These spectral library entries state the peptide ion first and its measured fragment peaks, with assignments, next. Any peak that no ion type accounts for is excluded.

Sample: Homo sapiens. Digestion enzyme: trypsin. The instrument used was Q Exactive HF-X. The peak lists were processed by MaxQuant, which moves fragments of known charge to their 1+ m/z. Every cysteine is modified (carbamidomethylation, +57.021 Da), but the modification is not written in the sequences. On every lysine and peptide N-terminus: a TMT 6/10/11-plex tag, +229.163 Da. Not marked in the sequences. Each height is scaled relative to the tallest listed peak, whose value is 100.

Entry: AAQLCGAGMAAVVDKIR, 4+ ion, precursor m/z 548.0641
101.071, Intensität 10 (immonium Q)
104.053, Intensität 8 (immonium M)
133.043, Intensität 29 (immonium C(cam))
175.119, Intensität 23 (y1)
230.171, Intensität 78 (whole tag)
301.210, Intensität 12 (b1)
372.246, Intensität 36 (b2)
500.305, Intensität 100 (b3)
613.388, Intensität 22 (b4)
645.462, Intensität 31 (y3)
859.559, Intensität 10 (y5)
958.628, Intensität 12 (y6)
1029.663, Intensität 25 (y7)
1100.702, Intensität 34 (y8)
1288.764, Intensität 35 (y10)
1359.802, Intensität 10 (y11)
1416.823, Intensität 26 (y12)
Chance of being right: 0.99

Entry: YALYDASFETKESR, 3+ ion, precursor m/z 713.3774
102.055, Intensität 6 (immonium E)
112.087, Intensität 4 (immonium R-17)
120.081, Intensität 28 (immonium F)
136.076, Intensität 35 (immonium Y)
158.093, Intensität 4 (y1-17)
175.119, Intensität 19 (y1)
207.113, Intensität 4 (internal-SF-28)
230.171, Intensität 100 (whole tag)
235.108, Intensität 5 (internal-SF)
262.152, Intensität 30 (y2)
279.098, Intensität 5 (internal-YD)
365.239, Intensität 10 (a1)
393.234, Intensität 19 (b1)
436.276, Intensität 4 (a2)
464.271, Intensität 22 (b2)
577.356, Intensität 23 (b3)
740.421, Intensität 6 (b4)
849.501, Intensität 11 (y5)
855.447, Intensität 24 (b5)
926.480, Intensität 4 (b6)
1013.514, Intensität 5 (b7)
1212.645, Intensität 6 (y8)
1283.682, Intensität 33 (y9)
1398.709, Intensität 6 (y10)
1561.771, Intensität 5 (y11)
1674.858, Intensität 4 (y12)
Chance of being right: 0.99

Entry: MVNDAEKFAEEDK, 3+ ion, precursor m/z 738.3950
120.081, Intensität 4 (immonium F)
230.171, Intensität 100 (whole tag)
333.217, Intensität 12 (a1)
361.212, Intensität 25 (b1)
376.277, Intensität 39 (y1)
432.286, Intensität 4 (a2)
460.281, Intensität 9 (b2)
491.304, Intensität 7 (y2)
574.323, Intensität 5 (b3)
620.347, Intensität 8 (y3)
689.351, Intensität 26 (b4)
749.391, Intensität 7 (y4)
760.388, Intensität 4 (b5)
820.429, Intensität 12 (y5)
889.431, Intensität 8 (b6)
967.497, Intensität 9 (y6)
1218.694, Intensität 4 (a7)
1246.689, Intensität 10 (b7)
1324.755, Intensität 9 (y7)
1365.762, Intensität 6 (a8)
1393.760, Intensität 7 (b8)
1464.797, Intensität 6 (b9)
1524.837, Intensität 20 (y9)
1593.841, Intensität 8 (b10)
1753.907, Intensität 5 (y11)
1852.975, Intensität 7 (y12)
Chance of being right: 0.99

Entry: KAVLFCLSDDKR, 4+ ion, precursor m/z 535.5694
112.087, Intensität 4 (immonium R-17)
120.081, Intensität 15 (immonium F)
133.043, Intensität 10 (immonium C(cam))
158.093, Intensität 3 (y1-17)
175.119, Intensität 22 (y1)
230.171, Intensität 50 (whole tag)
308.107, Intensität 3 (internal-FC)
473.293, Intensität 3 (internal-DK)
515.352, Intensität 6 (y2-17)
532.379, Intensität 100 (y2)
559.435, Intensität 13 (a1)
587.430, Intensität 12 (b1)
630.378, Intensität 3 (y3-17)
630.472, Intensität 17 (a2)
647.406, Intensität 28 (y3)
658.467, Intensität 29 (b2)
729.541, Intensität 23 (a3)
757.536, Intensität 40 (b3)
832.438, Intensität 4 (y5-17)
842.625, Intensität 8 (a4)
849.465, Intensität 4 (y5)
870.620, Intensität 43 (b4)
962.549, Intensität 3 (y6)
989.693, Intensität 9 (a5)
1017.688, Intensität 25 (b5)
1122.581, Intensität 4 (y7)
1149.725, Intensität 21 (a6)
1177.720, Intensität 17 (b6)
1269.648, Intensität 5 (y8)
1382.736, Intensität 5 (y9)
Chance of being right: 0.99

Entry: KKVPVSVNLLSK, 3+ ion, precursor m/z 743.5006
230.171, Intensität 60 (whole tag)
376.276, Intensität 15 (y1)
463.309, Intensität 26 (y2)
576.393, Intensität 17 (y3)
587.430, Intensität 6 (b1)
689.478, Intensität 7 (y4)
803.520, Intensität 11 (y5)
902.588, Intensität 4 (y6)
916.693, Intensität 8 (a2)
944.688, Intensität 19 (b2)
989.622, Intensität 9 (y7)
1015.762, Intensität 40 (a3)
1043.757, Intensität 38 (b3)
1185.745, Intensität 16 (y9)
1211.883, Intensität 20 (a5)
1239.879, Intensität 19 (b5)
1298.916, Intensität 5 (a6)
1308.900, Intensität 5 (b6-18)
1326.910, Intensität 22 (b6)
1397.986, Intensität 7 (a7)
1425.980, Intensität 7 (b7)
1512.028, Intensität 4 (a8)
1540.022, Intensität 41 (b8)
1625.110, Intensität 5 (a9)
1642.069, Intensität 2 (y11)
1653.108, Intensität 15 (b9)
1766.192, Intensität 6 (b10)
1853.227, Intensität 3 (b11)
2228.493, Intensität 100 (precursor)
Chance of being right: 0.99